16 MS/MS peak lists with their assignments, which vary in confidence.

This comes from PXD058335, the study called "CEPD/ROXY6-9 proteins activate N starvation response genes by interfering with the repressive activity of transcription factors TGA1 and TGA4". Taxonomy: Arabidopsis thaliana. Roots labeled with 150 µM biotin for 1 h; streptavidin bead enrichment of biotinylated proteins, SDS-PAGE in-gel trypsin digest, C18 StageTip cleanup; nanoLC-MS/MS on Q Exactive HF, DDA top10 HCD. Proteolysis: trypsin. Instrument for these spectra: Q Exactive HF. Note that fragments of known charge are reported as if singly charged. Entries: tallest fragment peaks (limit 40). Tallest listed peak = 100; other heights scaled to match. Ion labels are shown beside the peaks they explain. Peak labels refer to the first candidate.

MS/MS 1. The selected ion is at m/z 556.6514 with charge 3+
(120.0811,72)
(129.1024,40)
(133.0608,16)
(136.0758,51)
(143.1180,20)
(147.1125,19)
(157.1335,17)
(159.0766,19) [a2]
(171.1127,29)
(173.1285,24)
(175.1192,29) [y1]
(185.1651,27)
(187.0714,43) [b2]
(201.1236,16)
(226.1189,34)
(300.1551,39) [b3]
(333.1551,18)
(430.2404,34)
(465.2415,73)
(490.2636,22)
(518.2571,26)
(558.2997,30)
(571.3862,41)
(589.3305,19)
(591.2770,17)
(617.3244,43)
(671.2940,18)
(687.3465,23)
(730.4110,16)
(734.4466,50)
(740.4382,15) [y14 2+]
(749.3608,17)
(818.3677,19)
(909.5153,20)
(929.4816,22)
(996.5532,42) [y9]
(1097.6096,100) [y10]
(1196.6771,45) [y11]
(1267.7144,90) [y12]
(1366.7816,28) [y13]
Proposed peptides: {"GELVAVTSGNHVTILR picked at isotope +2": "99%"}
PTMs: none
Molecular formula: C72H124N22O23
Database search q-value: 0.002

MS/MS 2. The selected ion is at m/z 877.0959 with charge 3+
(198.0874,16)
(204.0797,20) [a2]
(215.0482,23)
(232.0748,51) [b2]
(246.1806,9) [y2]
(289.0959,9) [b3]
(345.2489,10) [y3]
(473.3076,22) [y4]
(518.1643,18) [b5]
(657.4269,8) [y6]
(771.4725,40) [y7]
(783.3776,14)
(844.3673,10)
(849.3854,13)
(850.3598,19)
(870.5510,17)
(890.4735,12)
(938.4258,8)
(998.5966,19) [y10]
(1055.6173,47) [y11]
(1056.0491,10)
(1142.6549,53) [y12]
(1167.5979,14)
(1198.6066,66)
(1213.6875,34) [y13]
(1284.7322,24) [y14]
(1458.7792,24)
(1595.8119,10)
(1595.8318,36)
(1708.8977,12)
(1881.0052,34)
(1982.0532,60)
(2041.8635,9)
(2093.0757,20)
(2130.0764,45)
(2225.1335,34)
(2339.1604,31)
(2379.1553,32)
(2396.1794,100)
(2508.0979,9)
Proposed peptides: {"AC[Carbamidomethyl]GNDQTTALH[Oxidation]C[Carbamidomethyl]AASGGAVNAIQVVK": "65%"}

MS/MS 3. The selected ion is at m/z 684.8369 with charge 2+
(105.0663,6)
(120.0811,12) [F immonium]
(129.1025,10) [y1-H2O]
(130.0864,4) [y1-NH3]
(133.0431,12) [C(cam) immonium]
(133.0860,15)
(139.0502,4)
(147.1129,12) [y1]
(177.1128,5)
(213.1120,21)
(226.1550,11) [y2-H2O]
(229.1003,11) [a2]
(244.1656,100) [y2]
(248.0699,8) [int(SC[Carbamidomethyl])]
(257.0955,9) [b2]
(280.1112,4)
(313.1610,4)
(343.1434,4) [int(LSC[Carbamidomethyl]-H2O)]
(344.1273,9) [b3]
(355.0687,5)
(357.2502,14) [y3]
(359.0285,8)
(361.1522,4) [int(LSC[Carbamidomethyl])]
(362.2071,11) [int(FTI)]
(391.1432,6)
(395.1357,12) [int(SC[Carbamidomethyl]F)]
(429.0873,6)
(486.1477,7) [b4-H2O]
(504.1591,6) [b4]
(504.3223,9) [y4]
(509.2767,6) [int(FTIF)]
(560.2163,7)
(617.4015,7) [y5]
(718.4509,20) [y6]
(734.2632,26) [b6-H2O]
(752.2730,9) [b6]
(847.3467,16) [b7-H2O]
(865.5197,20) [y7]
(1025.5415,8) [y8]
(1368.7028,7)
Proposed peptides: {"C[Pyro-carbamidomethyl]LSC[Carbamidomethyl]FTIFIPK": "75%"}

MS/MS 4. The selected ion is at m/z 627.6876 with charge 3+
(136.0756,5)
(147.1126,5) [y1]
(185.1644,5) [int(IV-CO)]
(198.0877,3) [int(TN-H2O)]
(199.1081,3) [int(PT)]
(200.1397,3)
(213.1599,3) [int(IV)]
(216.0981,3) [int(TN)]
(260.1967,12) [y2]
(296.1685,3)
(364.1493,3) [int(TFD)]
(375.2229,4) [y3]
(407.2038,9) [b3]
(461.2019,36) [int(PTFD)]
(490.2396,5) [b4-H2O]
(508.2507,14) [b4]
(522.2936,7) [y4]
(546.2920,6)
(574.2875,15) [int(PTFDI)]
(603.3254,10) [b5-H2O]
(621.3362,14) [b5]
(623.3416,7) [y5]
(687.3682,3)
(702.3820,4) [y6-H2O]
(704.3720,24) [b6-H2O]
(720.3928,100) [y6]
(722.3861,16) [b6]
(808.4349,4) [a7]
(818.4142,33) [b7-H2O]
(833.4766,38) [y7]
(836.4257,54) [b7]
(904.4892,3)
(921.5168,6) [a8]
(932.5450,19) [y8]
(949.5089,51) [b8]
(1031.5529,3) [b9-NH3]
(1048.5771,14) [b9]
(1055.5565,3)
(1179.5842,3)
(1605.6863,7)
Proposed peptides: {"[Formyl]-LHQTLTNIVIPTFDIK": "90%"}
PTMs: formylation on the N-terminus
Molecular formula: C87H141N21O25
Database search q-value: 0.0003

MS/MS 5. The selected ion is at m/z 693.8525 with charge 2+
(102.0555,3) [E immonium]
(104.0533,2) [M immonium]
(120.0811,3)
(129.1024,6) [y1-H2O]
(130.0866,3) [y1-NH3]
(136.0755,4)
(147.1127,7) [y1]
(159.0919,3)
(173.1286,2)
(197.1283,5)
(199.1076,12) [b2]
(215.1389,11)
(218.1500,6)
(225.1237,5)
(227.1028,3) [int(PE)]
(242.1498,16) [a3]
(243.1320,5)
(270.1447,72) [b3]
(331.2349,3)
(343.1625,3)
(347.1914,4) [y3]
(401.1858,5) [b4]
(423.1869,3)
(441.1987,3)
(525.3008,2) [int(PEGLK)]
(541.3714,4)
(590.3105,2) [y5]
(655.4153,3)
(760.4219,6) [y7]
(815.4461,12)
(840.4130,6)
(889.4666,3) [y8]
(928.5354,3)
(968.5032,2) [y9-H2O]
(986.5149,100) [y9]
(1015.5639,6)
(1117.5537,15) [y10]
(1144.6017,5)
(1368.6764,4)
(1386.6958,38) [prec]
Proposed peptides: {"[Formyl]-LGAMPEGLKDAEK": "85%"}
PTMs: formylation on the N-terminus
Molecular formula: C59H99N15O21S
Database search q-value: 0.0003

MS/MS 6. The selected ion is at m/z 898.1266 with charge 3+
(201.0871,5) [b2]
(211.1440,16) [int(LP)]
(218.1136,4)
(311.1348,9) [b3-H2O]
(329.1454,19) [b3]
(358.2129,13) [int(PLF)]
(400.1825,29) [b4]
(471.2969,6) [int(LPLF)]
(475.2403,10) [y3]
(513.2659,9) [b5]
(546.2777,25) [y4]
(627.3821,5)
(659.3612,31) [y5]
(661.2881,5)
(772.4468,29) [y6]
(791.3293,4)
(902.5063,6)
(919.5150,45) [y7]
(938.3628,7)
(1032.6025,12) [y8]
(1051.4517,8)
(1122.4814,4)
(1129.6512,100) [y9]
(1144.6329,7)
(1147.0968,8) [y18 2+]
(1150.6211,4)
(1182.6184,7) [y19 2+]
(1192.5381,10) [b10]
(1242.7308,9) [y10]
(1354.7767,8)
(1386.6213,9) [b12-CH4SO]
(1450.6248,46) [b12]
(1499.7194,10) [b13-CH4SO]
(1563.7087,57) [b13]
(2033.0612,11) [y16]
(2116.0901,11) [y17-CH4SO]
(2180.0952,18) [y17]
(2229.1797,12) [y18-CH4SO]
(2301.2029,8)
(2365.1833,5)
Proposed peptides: {"[Formyl]-TAQALM[Oxidation]DFNREELPLFILANWR": "65%", "T[Formyl]AQALM[Oxidation]DFNREELPLFILANWR": "20%"}
The site of the modification is ambiguous.

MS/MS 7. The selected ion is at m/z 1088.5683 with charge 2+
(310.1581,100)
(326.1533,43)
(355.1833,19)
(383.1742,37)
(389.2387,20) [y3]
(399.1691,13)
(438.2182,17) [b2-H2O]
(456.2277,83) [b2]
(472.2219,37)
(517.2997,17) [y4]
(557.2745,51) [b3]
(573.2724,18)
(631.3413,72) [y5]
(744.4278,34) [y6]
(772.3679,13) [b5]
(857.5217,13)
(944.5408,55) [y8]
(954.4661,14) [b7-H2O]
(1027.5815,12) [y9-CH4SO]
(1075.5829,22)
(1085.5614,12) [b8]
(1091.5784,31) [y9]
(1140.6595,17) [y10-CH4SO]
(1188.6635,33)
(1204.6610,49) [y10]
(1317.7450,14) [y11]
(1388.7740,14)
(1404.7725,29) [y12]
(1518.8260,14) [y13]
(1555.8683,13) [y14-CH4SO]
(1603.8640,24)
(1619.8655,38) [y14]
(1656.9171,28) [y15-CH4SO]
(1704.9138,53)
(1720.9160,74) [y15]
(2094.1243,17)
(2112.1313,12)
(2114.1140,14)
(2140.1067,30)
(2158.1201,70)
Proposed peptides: {"TK[Biotin]TTNSILM[Oxidation]SLINQLEK": "90%"}
PTMs: biotinylation on K2 and oxidation on M9
Molecular formula: C93H162N24O31S2
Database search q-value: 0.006

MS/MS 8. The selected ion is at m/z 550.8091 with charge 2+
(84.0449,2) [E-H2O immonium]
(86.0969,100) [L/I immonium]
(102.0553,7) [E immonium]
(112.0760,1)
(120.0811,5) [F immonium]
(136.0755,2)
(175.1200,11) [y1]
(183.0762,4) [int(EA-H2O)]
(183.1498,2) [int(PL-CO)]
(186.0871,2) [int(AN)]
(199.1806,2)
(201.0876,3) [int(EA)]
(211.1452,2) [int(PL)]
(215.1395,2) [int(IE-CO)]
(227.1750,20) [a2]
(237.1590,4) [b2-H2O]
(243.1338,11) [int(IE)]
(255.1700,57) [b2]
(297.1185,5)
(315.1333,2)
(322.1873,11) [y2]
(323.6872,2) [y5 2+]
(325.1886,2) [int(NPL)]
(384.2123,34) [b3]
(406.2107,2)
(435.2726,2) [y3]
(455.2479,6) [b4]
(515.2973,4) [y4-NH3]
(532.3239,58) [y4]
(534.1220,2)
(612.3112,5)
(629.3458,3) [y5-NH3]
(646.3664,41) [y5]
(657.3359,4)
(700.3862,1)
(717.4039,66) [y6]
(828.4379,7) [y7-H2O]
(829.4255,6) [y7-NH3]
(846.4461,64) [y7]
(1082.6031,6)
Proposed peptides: {"[Formyl]-LIEANPLFR": "80%"}

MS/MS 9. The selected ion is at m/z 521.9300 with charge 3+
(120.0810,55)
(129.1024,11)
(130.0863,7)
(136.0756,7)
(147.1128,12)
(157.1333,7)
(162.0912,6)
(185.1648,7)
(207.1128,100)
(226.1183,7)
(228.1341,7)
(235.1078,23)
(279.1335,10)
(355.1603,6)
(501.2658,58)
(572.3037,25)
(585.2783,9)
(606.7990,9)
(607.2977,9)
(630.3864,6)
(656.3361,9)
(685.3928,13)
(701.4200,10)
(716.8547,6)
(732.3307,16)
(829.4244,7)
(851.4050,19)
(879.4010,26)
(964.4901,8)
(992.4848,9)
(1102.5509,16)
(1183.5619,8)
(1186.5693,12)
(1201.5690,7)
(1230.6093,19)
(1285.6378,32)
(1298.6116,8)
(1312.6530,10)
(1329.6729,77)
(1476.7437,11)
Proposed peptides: no confident match

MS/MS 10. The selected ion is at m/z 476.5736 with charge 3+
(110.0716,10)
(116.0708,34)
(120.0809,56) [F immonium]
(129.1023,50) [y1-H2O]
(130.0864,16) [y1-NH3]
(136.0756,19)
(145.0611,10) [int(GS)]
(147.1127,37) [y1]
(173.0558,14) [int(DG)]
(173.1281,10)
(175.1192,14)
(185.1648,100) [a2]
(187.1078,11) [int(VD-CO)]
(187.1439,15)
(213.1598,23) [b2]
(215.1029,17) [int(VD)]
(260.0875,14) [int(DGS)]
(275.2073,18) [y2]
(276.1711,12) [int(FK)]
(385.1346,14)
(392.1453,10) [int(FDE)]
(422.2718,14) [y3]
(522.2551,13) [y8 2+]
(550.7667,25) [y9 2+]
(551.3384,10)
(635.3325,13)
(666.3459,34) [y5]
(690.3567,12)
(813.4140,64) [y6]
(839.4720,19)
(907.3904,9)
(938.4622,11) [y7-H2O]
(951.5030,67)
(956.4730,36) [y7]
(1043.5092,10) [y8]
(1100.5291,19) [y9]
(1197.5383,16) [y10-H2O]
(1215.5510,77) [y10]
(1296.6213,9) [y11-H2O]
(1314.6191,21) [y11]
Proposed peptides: {"IVDGSE[Methyl]FDEFKK": "90%"}
PTMs: methylation on E6
Molecular formula: C65H98N14O22
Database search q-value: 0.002

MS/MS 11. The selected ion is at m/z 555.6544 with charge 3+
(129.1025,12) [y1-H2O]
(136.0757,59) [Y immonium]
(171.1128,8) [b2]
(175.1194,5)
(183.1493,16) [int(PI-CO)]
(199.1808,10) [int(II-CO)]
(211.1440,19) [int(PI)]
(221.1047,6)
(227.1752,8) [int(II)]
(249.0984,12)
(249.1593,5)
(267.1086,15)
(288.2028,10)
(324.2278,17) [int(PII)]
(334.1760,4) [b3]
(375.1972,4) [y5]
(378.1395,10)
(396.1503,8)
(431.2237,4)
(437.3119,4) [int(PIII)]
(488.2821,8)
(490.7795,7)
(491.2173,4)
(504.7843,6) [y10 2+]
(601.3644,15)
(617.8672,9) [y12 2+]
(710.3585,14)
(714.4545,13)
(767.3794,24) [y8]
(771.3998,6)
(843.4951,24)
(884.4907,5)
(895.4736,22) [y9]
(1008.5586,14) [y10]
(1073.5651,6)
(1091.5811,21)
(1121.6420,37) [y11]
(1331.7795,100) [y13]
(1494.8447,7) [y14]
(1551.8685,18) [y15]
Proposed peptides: {"IGYPIIIKPTH[Carbamidomethyl]GGGGK": "55%", "IGYPIIIK[Carbamidomethyl]PTHGGGGK": "15%"}
The site of the modification is ambiguous.

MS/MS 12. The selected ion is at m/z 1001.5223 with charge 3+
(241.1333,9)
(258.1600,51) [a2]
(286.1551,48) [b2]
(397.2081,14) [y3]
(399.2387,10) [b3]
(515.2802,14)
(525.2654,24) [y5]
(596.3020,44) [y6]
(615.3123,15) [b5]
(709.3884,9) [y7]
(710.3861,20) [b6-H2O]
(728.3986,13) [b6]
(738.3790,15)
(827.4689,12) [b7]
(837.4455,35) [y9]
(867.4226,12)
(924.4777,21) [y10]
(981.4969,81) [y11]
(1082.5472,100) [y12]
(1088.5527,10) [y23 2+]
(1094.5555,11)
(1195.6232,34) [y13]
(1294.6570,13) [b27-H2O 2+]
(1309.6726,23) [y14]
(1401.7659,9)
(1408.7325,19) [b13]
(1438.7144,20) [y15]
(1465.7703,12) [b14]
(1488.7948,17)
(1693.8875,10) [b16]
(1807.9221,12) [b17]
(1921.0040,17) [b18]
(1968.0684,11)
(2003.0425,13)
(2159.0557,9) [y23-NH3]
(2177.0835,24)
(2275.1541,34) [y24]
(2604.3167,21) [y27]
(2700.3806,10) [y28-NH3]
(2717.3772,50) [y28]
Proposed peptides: {"WVIDTIVGKED[Dehydrated]GIGVENLTGSGAIAGAYSK": "75%", "WVIDTIVGKE[Dehydrated]DGIGVENLTGSGAIAGAYSK": "10%"}
The site of the modification is ambiguous.

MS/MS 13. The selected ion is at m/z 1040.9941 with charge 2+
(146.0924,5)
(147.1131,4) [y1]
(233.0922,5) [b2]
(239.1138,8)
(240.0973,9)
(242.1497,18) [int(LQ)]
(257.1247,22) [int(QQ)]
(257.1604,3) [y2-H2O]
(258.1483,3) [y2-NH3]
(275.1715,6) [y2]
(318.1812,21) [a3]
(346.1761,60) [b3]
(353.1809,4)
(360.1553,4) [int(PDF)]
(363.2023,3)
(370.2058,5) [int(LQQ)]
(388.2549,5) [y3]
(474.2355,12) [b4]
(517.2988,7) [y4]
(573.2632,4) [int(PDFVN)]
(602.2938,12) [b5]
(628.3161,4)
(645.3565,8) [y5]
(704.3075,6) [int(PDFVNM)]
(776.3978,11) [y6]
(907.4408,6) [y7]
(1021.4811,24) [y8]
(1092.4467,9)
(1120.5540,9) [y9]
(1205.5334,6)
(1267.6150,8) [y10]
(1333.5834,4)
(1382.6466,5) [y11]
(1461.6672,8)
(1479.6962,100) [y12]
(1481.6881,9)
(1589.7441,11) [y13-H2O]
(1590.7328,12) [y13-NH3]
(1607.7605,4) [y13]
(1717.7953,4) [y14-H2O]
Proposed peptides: {"[Formyl]-GFLQQPDFVNMMQEIQK": "90%"}
PTMs: formylation on the N-terminus
Molecular formula: C92H141N23O28S2
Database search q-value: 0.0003

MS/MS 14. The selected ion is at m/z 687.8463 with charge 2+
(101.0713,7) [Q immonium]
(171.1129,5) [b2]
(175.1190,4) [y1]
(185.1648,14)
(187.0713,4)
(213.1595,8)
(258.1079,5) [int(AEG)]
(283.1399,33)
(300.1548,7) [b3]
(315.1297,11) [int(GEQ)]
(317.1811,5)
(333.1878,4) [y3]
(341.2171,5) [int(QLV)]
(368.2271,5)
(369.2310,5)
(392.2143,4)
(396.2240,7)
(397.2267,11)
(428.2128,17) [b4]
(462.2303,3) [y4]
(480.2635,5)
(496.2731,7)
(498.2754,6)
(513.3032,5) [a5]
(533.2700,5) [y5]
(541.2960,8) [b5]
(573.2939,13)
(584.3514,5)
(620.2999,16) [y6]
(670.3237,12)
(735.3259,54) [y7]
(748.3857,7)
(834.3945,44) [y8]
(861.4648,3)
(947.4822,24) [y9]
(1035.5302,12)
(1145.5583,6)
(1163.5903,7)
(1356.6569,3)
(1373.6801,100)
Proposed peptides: {"LGEQLVS[Formyl]SAEGTR": "90%"}
PTMs: formylation on S7
Molecular formula: C56H95N17O23
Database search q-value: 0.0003

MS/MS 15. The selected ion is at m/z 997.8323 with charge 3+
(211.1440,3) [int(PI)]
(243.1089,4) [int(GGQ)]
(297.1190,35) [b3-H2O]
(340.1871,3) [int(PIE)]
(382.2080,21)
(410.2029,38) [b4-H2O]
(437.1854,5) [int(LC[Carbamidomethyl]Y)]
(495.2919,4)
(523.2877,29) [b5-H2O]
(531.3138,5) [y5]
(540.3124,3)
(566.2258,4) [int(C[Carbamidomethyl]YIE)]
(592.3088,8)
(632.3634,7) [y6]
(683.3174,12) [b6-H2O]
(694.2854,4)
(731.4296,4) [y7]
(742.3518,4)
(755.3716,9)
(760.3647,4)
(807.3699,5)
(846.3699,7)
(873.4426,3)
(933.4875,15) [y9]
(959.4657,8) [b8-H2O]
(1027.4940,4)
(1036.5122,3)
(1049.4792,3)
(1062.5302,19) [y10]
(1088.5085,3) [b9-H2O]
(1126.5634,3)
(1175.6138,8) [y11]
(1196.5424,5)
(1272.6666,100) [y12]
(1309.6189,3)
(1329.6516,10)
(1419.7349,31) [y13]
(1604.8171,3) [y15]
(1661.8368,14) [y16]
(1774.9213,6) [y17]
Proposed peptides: {"EGQILC[Carbamidomethyl]YIEQ[Ammonia-loss]LGGQFPIESDVTGEVVK": "40%"}

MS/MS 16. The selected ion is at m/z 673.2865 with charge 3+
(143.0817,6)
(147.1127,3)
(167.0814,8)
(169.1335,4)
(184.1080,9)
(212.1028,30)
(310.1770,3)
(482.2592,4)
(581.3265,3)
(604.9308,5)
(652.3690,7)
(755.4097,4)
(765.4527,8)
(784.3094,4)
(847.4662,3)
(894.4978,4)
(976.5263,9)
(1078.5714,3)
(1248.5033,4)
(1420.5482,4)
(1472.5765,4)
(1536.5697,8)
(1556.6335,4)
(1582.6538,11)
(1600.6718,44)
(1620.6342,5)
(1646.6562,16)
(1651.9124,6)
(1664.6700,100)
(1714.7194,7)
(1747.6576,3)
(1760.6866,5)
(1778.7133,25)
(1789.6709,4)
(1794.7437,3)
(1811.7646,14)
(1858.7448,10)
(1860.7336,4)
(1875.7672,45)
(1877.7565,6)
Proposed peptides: not identified